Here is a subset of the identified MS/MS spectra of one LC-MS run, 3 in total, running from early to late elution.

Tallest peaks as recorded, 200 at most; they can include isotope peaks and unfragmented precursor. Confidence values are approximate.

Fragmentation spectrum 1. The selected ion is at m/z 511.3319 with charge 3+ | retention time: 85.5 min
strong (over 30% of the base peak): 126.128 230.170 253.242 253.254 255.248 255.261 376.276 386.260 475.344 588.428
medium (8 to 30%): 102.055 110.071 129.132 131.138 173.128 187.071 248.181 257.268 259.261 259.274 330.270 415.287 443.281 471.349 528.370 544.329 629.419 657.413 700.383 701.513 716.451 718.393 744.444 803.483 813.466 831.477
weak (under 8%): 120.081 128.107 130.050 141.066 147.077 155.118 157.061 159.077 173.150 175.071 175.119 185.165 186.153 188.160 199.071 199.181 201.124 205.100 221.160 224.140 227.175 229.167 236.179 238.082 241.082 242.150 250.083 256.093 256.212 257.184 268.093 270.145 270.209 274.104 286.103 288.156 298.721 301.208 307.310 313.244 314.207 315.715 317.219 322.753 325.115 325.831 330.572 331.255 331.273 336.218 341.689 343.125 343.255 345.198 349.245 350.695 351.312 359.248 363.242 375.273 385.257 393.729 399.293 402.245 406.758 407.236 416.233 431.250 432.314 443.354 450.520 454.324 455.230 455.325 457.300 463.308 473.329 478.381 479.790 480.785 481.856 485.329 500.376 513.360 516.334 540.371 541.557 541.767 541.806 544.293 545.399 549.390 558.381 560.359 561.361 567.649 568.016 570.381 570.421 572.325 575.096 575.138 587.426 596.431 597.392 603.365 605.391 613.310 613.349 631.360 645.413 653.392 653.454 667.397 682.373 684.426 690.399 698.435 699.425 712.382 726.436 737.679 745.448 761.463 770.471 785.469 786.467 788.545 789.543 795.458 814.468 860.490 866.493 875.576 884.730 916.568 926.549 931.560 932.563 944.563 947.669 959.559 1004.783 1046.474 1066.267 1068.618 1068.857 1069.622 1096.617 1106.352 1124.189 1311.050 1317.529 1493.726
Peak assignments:
ion	m/z
y1	376.28
y2	475.34
y3	588.43
y4	701.51
y5	788.55
y6	875.58
b2	471.35
b2 2+	236.18
b3	528.37
b4	657.41
b5	744.44
b6	831.48
b7	944.56
y1-NH3	359.25
y3-H2O	570.42
y5-NH3 2+	386.26
b2-NH3	454.32
b2-H2O 2+	227.18
b5-H2O	726.44
b6-H2O	813.47
b6-H2O 2+	407.24
b7-H2O	926.55
a2	443.35
a3	500.38
a4	629.42
a5	716.45
a6	803.48
a7	916.57
int SS-CO	147.08
int SS-H2O	157.06
int GE-CO	159.08
int SI-CO	173.13
int SS	175.07
int GE	187.07
int SI	201.12
int GES-H2O	256.09
int SSI-H2O	270.15
int GES	274.10
int SSI	288.16
int SIL	314.21
int K(+229.16)G	415.29
int K(+229.16)GE	544.33
int K(+229.16)GES	631.36
E immonium	102.06
whole tag	230.17
reporter ion	126.13
reporter ion	129.13
reporter ion	131.14
b2-NH3 iso1	455.33
b5 iso1	745.45
y5 iso1	789.54
b6-H2O iso1	814.47
First choice: LK(+229.16)GESSILVK(+229.16) (prob. 0.99)

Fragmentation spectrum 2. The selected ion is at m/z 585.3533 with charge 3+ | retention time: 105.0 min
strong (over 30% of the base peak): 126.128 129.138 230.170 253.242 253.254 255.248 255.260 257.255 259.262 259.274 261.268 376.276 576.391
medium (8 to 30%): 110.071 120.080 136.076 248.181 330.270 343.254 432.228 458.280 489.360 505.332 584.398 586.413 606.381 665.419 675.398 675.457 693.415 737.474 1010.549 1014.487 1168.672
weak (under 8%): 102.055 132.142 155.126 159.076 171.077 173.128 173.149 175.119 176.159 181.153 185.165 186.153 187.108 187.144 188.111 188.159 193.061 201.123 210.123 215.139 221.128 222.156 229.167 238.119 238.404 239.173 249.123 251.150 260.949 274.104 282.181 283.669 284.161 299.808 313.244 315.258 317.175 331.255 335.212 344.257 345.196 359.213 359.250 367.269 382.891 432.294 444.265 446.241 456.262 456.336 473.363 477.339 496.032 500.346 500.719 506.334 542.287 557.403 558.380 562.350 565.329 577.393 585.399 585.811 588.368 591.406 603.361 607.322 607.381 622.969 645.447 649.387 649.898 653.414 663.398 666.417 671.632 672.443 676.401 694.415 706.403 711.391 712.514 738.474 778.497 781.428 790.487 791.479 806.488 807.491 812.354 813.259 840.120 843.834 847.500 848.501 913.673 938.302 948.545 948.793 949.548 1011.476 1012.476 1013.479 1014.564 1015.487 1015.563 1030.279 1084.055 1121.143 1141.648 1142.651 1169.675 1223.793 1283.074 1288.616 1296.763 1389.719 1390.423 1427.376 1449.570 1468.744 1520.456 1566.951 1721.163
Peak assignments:
ion	m/z
y1	376.28
y2	489.36
y3	576.39
y4	675.46
y5	790.49
y6	847.50
y7	948.55
b2	505.33
b3	606.38
b4	693.42
b5	806.49
y1-NH3	359.25
y3-H2O	558.38
b3-H2O	588.37
b4-H2O	675.40
a1	330.27
a2	477.34
a4	665.42
a5	778.50
int TGD	274.10
F immonium	120.08
whole tag	230.17
reporter ion	126.13
reporter ion	129.14
b2 iso1	506.33
y3 iso1	577.39
b3 iso1	607.38
a4 iso1	666.42
b4-H2O iso1	676.40
b4 iso1	694.42
b5 iso1	807.49
y6 iso1	848.50
y7 iso1	949.55
First choice: K(+229.16)FTSLTGDVSLK(+229.16) (prob. 0.98)

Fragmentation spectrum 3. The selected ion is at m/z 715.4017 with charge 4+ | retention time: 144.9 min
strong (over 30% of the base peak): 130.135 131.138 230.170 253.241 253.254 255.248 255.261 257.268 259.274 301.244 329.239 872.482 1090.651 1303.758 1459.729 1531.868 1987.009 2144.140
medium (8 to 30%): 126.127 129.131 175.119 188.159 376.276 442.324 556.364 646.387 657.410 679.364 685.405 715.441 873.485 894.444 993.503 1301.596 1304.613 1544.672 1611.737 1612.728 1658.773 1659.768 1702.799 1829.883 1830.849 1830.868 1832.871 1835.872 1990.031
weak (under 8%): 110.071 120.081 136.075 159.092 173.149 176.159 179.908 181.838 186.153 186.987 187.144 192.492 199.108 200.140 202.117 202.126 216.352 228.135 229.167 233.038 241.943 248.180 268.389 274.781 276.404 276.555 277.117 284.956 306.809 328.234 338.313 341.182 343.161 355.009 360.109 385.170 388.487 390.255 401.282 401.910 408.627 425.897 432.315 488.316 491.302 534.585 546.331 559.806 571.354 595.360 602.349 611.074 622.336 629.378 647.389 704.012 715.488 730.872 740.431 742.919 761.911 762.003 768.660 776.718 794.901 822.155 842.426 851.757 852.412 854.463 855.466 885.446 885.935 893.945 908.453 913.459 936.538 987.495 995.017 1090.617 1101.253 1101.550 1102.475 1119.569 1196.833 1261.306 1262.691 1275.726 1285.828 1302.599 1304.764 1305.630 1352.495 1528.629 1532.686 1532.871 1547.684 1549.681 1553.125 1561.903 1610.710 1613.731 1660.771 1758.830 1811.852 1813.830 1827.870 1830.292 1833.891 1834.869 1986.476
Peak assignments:
ion	m/z
y1	175.12
y4	488.32
y6	646.39
y8	872.48
y9	987.50
y10	1101.55
b3 2+	401.28
b6	1090.65
b7 2+	595.36
b8	1303.76
b10	1531.87
b13 2+	936.54
y5-H2O	571.35
y8-H2O	854.46
whole tag	230.17
reporter ion	126.13
reporter ion	129.13
reporter ion	130.14
reporter ion	131.14
y6 iso1	647.39
y8-H2O iso1	855.47
y8 iso1	873.49
b8 iso1	1304.76
b10 iso1	1532.87
First choice: (+229.16)-K(+229.16)TISSDVNLDILNDPEGTVTLR (prob. 0.90)

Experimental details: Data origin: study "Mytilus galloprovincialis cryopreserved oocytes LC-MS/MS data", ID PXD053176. The sample is from Mytilus galloprovincialis. Sample details: material: oocytes; multiplexed conditions: seawater control, DMSO 1.5 M, ethylene glycol 1.5 M, each cryoprotectant with flash freezing or monitored slow freezing; fraction: 5. The peptides result from digestion with trypsin. Instrument: LTQ Orbitrap Elite.